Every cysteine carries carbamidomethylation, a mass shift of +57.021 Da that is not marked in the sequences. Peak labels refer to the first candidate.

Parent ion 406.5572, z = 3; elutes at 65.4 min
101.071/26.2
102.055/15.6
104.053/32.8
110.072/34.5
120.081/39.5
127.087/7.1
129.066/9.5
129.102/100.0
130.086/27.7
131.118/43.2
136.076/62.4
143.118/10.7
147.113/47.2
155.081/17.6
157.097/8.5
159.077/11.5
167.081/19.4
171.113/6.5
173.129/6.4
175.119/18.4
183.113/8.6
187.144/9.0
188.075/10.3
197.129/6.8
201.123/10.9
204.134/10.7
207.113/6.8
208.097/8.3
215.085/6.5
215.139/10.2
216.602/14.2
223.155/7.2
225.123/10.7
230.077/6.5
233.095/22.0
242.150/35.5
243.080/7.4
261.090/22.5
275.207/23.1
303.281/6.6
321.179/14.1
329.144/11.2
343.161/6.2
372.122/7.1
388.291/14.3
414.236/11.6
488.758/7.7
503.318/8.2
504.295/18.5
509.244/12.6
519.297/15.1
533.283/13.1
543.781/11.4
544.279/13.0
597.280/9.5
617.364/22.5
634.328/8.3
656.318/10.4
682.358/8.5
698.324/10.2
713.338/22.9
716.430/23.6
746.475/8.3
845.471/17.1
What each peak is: 101.071 -> Q immonium, 102.055 -> E immonium, 104.053 -> M immonium, 129.102 -> y1-H2O, 130.086 -> y1-NH3, 147.113 -> y1, 225.123 -> b2-NH3, 242.150 -> b2, 275.207 -> y2, 329.144 -> internal VND, 343.161 -> internal EVN, 388.291 -> y3, 414.236 -> y7-H2O++, 488.758 -> y8++, 503.318 -> y4, 543.781 -> y9-H2O++, 544.279 -> y9-NH3++, 617.364 -> y5, 698.324 -> b6-NH3, 716.430 -> y6, 845.471 -> y7
Sequence: LQMEVNDIKK
Confidence in the match: 99%
Competing matches: none
Molecular formula: C52H92N14O17S
Bond coverage: 8 of 9
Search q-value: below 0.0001
From protein: SH3 domain-containing kinase-binding protein 1 (SH3KBP1, Q96B97)
Taxon: Homo sapiens
Observed mass: 1216.650 Da

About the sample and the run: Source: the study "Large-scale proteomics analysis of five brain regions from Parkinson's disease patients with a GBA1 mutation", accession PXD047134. The origin of the sample is Homo sapiens. Experimental condition: material: brain tissue; clinical group: control. Proteins were digested with trypsin. Instrument: Q Exactive HF (fragmentation by HCD).